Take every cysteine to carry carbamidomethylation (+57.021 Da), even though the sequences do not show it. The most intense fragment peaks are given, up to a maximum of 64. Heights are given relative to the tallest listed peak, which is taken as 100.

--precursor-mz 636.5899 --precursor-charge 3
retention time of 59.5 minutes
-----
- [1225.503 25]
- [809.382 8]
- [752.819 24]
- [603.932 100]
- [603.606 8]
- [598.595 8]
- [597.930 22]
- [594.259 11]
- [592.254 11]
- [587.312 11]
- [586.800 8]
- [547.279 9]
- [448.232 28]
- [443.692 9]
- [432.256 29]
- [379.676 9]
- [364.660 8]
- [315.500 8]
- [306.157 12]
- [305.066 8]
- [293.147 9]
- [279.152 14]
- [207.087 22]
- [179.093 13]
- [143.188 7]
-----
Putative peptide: S(+79.97)HVAAHGDEDDFDREK
Conf.: firm, 99%
Next best: none close
Mods: phosphorylation on S1; Theoretical neutral mass: 1906.7483 Da; Error: -0.2 ppm; Matched intensity: 67%; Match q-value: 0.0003; Protein match: Cysteine protease atg-4.2 (atg-4.2, Q9U1N6); Protein positions: 233-248
Fragment annotation:
| m/z | ion |
|---|---|
| 432.256 | y3 |
| 547.279 | y4 |
| 809.382 | y6 |
| 1225.503 | y10 |
| 752.819 | y13++ |
| 305.066 | b2 |
| 207.087 | b2-H3PO4 |
| 306.157 | b3-H3PO4 |
| 448.232 | b5-H3PO4 |
| 293.147 | b6-H3PO4++ |
| 443.692 | b9-H3PO4++ |
| 603.932 | precursor-H3PO4+++ |

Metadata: Taxon: Caenorhabditis elegans. Conditions of this sample: material: whole animals, neuronal proteins labelled by TurboID; genotype: pan-neuronal pkc-1(A160E) gain of function; pan-neuronal TurboID; time: young adult; extract: streptavidin-enriched proteins, phosphopeptides. Digested with trypsin. Fragmentation was carried out by HCD, with Q Exactive HF as the instrument.